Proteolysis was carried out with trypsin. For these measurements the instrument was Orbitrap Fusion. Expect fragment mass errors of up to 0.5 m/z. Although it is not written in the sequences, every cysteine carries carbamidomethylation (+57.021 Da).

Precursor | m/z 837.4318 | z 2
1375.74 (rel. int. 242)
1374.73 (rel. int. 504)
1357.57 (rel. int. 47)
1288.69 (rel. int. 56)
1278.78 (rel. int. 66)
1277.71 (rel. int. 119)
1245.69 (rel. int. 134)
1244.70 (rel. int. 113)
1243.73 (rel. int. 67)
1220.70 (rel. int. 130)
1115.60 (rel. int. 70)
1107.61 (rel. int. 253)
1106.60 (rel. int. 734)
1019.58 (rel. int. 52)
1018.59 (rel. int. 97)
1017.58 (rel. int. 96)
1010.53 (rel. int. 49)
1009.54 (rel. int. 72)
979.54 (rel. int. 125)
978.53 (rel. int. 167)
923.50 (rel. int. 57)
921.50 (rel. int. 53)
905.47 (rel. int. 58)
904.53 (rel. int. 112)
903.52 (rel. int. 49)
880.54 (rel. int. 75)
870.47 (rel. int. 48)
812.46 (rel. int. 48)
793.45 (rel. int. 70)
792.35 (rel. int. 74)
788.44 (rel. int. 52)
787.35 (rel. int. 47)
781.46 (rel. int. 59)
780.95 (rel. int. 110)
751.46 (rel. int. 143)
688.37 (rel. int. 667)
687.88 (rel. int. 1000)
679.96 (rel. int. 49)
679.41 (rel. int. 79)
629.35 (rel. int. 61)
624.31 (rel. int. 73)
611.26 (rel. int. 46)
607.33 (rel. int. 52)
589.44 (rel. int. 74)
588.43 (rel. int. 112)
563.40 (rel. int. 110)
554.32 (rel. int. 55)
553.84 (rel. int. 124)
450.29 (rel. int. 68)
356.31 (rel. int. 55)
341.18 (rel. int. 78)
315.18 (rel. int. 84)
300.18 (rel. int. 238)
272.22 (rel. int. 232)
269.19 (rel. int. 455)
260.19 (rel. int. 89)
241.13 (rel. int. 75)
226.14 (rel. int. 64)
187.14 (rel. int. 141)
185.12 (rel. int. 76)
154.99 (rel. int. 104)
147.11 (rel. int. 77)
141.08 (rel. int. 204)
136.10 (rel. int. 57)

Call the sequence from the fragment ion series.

The 2+ precursor at m/z 837.4318 corresponds to a neutral mass of 1672.849 Da.

y ladder, read from the C-terminal end, beginning with water plus a proton (19.018):
y1 147.11: +128.09 = K/Q
y2 260.19: +113.08 = L/I
y ion 588.43: +328.24 = an unread stretch
y ion 751.46: +163.03 = Y
y ion 880.54: +129.08 = E
y ion 1009.54: +129.00 = E
y ion 1106.60: +97.06 = P
y ion 1220.70: +114.10 = N
y ion 1277.71: +57.01 = G
y ion 1374.73: +97.02 = P
From the final y ion to the full peptide (MH+): 299.13 = a gap that may be L/I + W (this step gives no order)

b ions read from the N-terminal end; the starting point is a proton (1.007):
b2 300.18: +299.17 = a gap that may be L/I + W (this step gives no order)
b ion 923.50: +623.32 = an unread stretch
b ion 1244.70: +321.20 = an unread stretch

b 1244.70 plus y 588.43 differs from the neutral mass plus two protons by 158.27 = a gap that may be A + S, or G + T (this step gives no order)
b 1244.70 plus y 260.19 differs from the neutral mass plus two protons by 169.97 = a gap that may be A + V, or G + L/I (this step gives no order)

From these steps alone: (299.17 Da)PGNPEEY(158.27 Da)(169.97 Da)L(K/Q). Read L as L or I.

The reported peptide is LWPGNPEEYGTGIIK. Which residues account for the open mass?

Gap 299.17 -> LW (299.163)
Gap 158.27 -> GT (158.069)
Gap 169.97 -> GI (170.106)
Calculated mass 1672.846 Da; observed 1672.849 Da.

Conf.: confident
Annotated peaks:
  147.11 y1+
  260.19 y2+
  588.43 y6+
  751.46 y7+
  880.54 y8+
  1009.54 y9+
  1106.60 y10+
  553.84 y10++
  1220.70 y11+
  1277.71 y12+
  1374.73 y13+
  687.88 y13++
  780.95 y14++
  300.18 b2+
  923.50 b8+
  1244.70 b11+
  356.31 y3-NH3+
  272.22 a2+
  1115.60 a10+
  136.10 immonium Y
  1010.53 y9+ iso1
  1107.61 y10+ iso1
  1278.78 y12+ iso1
  1375.74 y13+ iso1